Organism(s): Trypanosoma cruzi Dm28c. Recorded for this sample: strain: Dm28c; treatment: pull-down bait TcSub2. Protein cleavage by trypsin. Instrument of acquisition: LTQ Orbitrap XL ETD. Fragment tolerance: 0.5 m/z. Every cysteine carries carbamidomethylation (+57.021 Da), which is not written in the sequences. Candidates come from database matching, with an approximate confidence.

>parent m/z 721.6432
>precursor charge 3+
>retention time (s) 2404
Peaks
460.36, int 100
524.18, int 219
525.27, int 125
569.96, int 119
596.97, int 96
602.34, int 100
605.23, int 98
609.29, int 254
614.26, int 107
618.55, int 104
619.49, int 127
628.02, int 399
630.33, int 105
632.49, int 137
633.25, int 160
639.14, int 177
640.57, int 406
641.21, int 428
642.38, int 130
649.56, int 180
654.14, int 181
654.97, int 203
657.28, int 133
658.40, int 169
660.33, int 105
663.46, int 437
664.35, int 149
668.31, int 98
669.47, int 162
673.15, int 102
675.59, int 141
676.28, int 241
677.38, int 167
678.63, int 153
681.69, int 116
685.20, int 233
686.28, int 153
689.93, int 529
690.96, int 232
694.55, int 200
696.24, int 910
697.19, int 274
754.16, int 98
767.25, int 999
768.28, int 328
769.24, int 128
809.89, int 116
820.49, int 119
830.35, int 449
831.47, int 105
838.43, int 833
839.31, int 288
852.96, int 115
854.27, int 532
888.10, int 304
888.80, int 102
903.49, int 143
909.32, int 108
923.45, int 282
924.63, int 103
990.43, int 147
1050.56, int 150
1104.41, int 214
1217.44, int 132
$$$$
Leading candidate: FGLAVGGHN(+0.98)GNGGDAAAGDDSM(+15.99)R
Reliability: 60%
Other possibilities: FGLAVGGHNGN(+0.98)GGDAAAGDDSM(+15.99)R 30%
The peaks do not settle the modification site.
Assigned peaks (top candidate):
767.25 y7+
696.24 y6+
838.43 y18++ or y8+
854.27 b9+
689.93 b16-H2O++
663.46 b15++
628.02 b14++
768.28 y7+ 13C
888.10 y19++
923.45 y20++
697.19 y6+ 13C
524.18 y4+
639.14 y5+
820.49 b19++
809.89 y17++
909.32 y9+
602.34 b7+